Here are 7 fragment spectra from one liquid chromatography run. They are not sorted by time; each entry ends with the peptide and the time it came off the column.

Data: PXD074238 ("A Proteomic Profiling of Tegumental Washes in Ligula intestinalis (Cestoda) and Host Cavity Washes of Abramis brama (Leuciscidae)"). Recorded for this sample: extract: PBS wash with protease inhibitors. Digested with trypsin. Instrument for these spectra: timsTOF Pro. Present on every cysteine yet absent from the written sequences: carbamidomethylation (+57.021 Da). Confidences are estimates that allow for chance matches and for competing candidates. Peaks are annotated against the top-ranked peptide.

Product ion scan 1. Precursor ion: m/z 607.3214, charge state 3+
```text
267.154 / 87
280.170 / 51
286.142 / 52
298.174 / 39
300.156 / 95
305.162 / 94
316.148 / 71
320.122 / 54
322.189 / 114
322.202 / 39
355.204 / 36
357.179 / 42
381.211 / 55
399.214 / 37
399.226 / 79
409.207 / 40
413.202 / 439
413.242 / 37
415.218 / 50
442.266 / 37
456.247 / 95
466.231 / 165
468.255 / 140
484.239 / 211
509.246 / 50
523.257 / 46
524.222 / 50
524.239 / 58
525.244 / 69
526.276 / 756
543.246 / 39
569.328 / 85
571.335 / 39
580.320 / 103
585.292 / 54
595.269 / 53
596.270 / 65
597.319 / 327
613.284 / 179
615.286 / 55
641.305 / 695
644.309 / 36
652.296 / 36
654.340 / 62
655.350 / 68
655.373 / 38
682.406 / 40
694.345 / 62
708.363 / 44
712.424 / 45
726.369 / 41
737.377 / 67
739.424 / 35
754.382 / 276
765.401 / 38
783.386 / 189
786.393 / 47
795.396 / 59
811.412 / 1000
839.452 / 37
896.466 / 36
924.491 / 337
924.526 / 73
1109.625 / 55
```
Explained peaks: int. VDA = 286.142, int. PTV = 298.174, b3+ = 300.156, y2-NH3+ = 305.162, int. TVD = 316.148, int. DGF = 320.122, y2+ = 322.189, int. VDAL = 399.226, int. PTVD = 413.202, int. DALI = 413.242, int. PTVDA = 484.239, y4-NH3+ = 509.246, y4+ = 526.276, a6+ = 569.328, b6+ = 597.319, y5+ = 641.305, b7-H2O+ = 694.345, y6+ = 754.382, b8+ = 783.386, y7+ = 811.412, b9+ = 896.466, y8+ = 924.491
Best match: GLEPTVDALIGIDGFFR (confidence 0.99)
Elution time: 78.5 minutes

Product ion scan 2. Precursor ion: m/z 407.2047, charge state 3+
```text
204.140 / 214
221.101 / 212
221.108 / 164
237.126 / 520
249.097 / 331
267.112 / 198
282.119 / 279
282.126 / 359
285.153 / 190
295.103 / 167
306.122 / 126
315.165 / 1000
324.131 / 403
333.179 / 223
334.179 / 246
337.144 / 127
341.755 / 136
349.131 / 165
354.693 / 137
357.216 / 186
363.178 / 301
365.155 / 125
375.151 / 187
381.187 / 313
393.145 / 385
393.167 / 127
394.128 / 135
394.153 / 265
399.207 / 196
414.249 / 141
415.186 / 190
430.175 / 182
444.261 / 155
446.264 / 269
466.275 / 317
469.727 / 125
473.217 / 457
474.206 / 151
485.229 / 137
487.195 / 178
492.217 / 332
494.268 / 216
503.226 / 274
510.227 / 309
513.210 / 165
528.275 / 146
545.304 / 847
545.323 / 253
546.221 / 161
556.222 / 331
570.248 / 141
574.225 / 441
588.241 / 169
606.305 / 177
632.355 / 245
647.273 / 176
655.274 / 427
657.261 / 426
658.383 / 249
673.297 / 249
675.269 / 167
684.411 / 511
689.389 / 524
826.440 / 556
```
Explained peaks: a2+ = 237.126, int. HGS = 282.119, y3-H2O+ = 315.165, int. EHG = 324.131, y3+ = 333.179, int. GSVI = 357.216, int. HGSV = 381.187, b3+ = 394.153, y4+ = 446.264, y9-NH3++ = 469.727, int. YEHG = 487.195, b4-H2O+ = 513.210, y5+ = 545.323, b5+ = 588.241, y6+ = 632.355, a6+ = 647.273, b6-H2O+ = 657.261, b6+ = 675.269, y7+ = 689.389, y8+ = 826.440
Best match: TYEHGSVIEGK (confidence 0.98)
Elution time: 16.5 minutes

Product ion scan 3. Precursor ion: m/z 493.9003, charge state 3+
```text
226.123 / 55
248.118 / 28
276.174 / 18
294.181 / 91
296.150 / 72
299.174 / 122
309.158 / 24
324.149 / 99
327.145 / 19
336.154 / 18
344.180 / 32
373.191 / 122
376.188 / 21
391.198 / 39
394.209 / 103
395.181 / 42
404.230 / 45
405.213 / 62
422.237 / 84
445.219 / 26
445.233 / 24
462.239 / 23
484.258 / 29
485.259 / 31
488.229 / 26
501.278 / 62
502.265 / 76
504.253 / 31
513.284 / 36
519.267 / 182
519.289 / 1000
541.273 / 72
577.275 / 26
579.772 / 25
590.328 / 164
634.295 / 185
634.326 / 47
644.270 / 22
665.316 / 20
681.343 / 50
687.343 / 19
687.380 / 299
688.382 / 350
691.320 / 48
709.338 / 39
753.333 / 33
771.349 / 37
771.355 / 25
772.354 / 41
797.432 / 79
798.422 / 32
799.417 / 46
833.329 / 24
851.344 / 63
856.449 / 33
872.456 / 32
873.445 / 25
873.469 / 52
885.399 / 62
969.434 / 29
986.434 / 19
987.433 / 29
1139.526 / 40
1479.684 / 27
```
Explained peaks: a2+ = 296.150, b2+ = 324.149, b3+ = 395.181, y3-NH3+ = 445.219, y3+ = 462.239, precursor-NH3+++ = 488.229, y4+ = 519.267, y5+ = 634.295, a6+ = 681.343, b6-H2O+ = 691.320, b6+ = 709.338, y6-H2O+ = 753.333, y6+ = 771.355, y7+ = 885.399, y8-NH3+ = 969.434, y8+ = 986.434, y10-NH3+ = 1139.526, precursor+ = 1479.684
Best match: HWAVTNHDGTWR (confidence 0.99)
Looks chimeric with: IGQPAPQFK (2+, m/z 493.28): y2+ = 294.181, b3+ = 299.174, y3+ = 422.237, y4+ = 519.289, y5+ = 590.328, y6+ = 687.380, y8+ = 872.456
Elution time: 25.8 minutes

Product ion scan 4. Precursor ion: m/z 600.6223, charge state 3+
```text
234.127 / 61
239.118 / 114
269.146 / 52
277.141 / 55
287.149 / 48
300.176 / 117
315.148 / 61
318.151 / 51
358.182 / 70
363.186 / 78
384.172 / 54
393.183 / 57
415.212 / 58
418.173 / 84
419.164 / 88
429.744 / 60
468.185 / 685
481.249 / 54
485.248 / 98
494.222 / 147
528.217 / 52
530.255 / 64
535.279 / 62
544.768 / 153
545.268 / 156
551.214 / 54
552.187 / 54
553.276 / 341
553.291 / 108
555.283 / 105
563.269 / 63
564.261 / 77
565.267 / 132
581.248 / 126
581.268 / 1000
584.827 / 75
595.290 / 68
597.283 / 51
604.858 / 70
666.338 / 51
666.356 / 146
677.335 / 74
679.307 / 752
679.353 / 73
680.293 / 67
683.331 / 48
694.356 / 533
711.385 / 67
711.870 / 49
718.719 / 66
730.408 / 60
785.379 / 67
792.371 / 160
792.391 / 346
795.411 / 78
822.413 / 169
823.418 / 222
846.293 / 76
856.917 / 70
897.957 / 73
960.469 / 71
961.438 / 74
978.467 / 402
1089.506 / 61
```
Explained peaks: b2+ = 239.118, int. QW-CO = 287.149, int. QW = 315.148, y3+ = 363.186, int. NAMT = 418.173, b4+ = 468.185, int. WLNA = 485.248, y4+ = 494.222, y9-H2O++ = 544.768, y9-H2O++ iso1 = 545.268, a5+ = 553.276, y5+ = 565.267, b5+ = 581.268, a6+ = 666.356, b6-NH3+ = 677.335, y6+ = 679.307, b6+ = 694.356, y7+ = 792.391, b7+ = 822.413, y8-H2O+ = 960.469, y8-NH3+ = 961.438, y8+ = 978.467, y9-NH3+ = 1089.506
Best match: HTDNIIQWLNAMTDK (confidence 0.99)
Elution time: 66.7 minutes

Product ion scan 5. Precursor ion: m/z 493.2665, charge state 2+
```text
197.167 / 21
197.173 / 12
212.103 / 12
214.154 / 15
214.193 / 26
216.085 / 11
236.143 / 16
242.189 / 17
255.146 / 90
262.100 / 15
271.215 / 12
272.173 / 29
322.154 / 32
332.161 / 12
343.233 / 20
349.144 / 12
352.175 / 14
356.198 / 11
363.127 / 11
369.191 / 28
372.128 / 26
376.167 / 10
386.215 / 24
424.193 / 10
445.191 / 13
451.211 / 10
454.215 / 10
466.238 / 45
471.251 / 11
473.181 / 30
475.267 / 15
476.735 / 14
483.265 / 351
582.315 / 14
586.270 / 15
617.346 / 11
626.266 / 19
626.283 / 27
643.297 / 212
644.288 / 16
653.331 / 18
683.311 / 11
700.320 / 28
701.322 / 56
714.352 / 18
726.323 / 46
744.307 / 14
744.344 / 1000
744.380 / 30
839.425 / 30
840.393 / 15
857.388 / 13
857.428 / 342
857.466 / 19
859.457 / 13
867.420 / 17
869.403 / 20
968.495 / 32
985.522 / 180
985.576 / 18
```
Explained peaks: int. PN = 212.103, a2+ = 214.193, b2+ = 242.189, y2-NH3+ = 255.146, y2+ = 272.173, y5++ = 322.154, b3+ = 343.233, y3-NH3+ = 369.191, y3+ = 386.215, y4-NH3+ = 466.238, int. TCPN = 473.181, y4+ = 483.265, b5-H2O+ = 582.315, y5-NH3+ = 626.266, y5+ = 643.297, b6+ = 714.352, y6-H2O+ = 726.323, y6+ = 744.344, y7-H2O+ = 839.425, y7-NH3+ = 840.393, y7+ = 857.428, precursor+ = 985.522
Best match: KITCPNPR (confidence 0.99)
Elution time: 12.4 minutes

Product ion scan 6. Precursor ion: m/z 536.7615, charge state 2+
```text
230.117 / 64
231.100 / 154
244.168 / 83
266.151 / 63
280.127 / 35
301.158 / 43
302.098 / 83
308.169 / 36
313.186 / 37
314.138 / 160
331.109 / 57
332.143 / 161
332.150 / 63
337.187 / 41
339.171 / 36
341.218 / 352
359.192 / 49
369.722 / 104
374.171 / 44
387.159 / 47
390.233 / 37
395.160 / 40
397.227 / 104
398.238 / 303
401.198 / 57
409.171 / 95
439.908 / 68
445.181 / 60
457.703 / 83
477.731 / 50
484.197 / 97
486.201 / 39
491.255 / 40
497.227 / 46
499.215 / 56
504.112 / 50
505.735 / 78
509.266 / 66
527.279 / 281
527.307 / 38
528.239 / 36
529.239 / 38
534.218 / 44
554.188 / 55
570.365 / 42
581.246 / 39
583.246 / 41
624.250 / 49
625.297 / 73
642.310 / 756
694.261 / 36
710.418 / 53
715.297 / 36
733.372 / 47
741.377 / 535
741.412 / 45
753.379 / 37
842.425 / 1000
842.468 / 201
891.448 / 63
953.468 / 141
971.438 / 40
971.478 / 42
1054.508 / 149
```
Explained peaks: b2+ = 231.100, y2+ = 244.168, int. DEG = 302.098, b3-H2O+ = 314.138, b3+ = 332.143, y3+ = 341.218, y4+ = 398.238, y9-NH3++ = 477.731, y5-H2O+ = 509.266, y5+ = 527.279, precursor-NH3++ = 528.239, y6+ = 642.310, y7+ = 741.377, y8+ = 842.425, y9-H2O+ = 953.468, y9+ = 971.478
Best match: TETVDEGPPK (confidence 0.99)
Elution time: 15.8 minutes

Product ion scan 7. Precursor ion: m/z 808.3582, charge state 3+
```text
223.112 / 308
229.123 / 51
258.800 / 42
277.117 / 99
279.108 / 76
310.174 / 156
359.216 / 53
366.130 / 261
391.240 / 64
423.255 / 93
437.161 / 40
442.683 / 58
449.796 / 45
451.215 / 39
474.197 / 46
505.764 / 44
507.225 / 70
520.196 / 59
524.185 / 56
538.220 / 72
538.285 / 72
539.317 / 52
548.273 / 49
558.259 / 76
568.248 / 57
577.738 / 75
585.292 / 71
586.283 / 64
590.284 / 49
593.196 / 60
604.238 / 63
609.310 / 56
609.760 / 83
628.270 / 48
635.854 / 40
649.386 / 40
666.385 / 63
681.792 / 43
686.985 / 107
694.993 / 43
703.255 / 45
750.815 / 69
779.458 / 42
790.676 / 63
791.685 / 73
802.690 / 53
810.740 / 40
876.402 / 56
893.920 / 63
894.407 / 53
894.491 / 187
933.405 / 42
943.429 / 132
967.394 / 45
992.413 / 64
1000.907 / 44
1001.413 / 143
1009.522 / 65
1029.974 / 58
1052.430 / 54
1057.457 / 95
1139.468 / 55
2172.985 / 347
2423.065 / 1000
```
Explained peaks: a2+ = 223.112, y2+ = 310.174, b3+ = 366.130, y3+ = 423.255, b4+ = 437.161, b5-H2O+ = 520.196, b5+ = 538.220, y4+ = 538.285, b10-H2O++ = 568.248, y5+ = 666.385, y6+ = 779.458, precursor-NH3+++ = 802.690, y7+ = 894.491, y15++ = 943.429, b17-NH3++ = 992.413, b17++ = 1000.907, y8+ = 1009.522, b9+ = 1052.430, b18++ = 1057.457, y18+ = 2172.985, precursor+ = 2423.065
Best match: SYDATTHFETTCDDIKDIYK (confidence 0.99)
Elution time: 40.9 minutes